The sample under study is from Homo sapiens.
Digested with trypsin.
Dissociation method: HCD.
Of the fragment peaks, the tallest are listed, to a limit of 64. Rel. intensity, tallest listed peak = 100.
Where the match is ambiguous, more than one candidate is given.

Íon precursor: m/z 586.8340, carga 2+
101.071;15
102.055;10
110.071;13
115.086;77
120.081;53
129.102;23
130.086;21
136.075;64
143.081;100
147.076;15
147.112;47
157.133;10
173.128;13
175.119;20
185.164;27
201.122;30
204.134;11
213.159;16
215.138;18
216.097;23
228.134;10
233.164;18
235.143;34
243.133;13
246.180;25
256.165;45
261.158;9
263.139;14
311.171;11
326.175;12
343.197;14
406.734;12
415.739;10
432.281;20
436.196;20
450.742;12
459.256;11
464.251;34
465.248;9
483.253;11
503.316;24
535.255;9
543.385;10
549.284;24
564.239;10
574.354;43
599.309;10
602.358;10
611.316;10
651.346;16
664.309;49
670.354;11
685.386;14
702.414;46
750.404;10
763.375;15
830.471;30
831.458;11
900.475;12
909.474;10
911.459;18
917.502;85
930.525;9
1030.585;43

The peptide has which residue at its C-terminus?
Lysine (K)

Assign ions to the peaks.
- y1 +K, 147.11
- y2 +V, 246.18
- y4 +SV, 432.28
- y5 +A, 503.32
- y6 +A, 574.35
- y7 +Q, 702.41
- y8 +Q, 830.47
- y8^2, 415.74
- y9 +S, 917.50
- y9^2, 459.26
- y10 +L, 1030.59
- b1 +[+43.0058]-V, 143.08
- b2 +L, 256.17
- b3 +S, 343.20
- b5 +QQ, 599.31
- b6 +A, 670.35
- y1-18, 129.10
- y1-17, 130.09
- y7-17, 685.39
- y8-18^2, 406.73
- y9-17, 900.48
- y9-17^2, 450.74
- b9-18, 909.47
- a1, 115.09
- int LS-28, 173.13
- int LS, 201.12
- int SQ, 216.10
- imm(Q), 101.07

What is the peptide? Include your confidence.
[+43.0058]-VLSQQAASVVK
Match confidence: near certain, 99%